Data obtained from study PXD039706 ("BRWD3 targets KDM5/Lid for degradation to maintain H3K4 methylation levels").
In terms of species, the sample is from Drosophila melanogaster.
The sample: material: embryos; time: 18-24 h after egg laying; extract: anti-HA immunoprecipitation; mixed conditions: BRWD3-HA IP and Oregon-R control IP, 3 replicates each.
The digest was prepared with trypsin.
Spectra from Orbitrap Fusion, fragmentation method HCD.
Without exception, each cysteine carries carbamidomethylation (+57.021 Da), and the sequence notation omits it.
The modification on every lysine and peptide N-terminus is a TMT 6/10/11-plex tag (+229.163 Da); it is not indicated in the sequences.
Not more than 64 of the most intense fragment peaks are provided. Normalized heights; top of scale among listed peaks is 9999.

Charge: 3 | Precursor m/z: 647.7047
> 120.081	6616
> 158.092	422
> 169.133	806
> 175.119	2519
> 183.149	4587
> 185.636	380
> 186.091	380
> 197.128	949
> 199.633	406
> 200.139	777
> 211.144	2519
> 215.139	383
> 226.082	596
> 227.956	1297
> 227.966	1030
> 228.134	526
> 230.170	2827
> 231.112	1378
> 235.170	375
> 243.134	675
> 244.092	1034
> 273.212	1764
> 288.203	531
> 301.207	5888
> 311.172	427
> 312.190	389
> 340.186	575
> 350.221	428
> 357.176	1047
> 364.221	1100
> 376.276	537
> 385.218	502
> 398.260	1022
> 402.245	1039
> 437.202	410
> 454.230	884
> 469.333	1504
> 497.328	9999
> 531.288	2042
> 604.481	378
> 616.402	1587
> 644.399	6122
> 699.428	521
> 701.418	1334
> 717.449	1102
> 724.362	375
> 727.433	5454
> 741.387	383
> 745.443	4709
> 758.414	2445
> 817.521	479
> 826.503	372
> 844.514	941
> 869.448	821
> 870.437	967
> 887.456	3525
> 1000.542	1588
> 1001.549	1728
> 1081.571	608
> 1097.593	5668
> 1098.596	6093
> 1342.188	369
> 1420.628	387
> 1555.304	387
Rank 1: APVFTVPLENIENLR
Confidence: confident, 99%
Modified residues: only the fixed ones
Calculated monoisotopic mass: 1940.0934 Da
Precursor error: -0.6 ppm
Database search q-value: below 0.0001
Measured neutral mass: 1940.092 Da
Labelled peaks: Imm-F = 120.081 | y1-NH3+ = 158.092 | internal-PV-CO = 169.133 | y1+ = 175.119 | internal-PL-CO = 183.149 | internal-PV = 197.128 | internal-NI-CO = 200.139 | internal-PL = 211.144 | internal-LE-CO = 215.139 | internal-EN-H2O = 226.082 | internal-NI = 228.134 | tag ion = 230.170 | internal-LE = 243.134 | internal-EN = 244.092 | a1+ = 273.212 | y2+ = 288.203 | b1+ = 301.207 | internal-PLE = 340.186 | internal-LEN = 357.176 | y3-NH3+ = 385.218 | b2+ = 398.260 | y3+ = 402.245 | internal-PLEN = 454.230 | a3+ = 469.333 | b3+ = 497.328 | y4+ = 531.288 | a4+ = 616.402 | b4+ = 644.399 | a5+ = 717.449 | b5-H2O+ = 727.433 | y6-NH3+ = 741.387 | b5+ = 745.443 | y6+ = 758.414 | b6-H2O+ = 826.503 | b6+ = 844.514 | y7-H2O+ = 869.448 | y7-NH3+ = 870.437 | y7+ = 887.456 | y8+ = 1000.542 | y8+ isotope = 1001.549 | y9+ = 1097.593 | y9+ isotope = 1098.596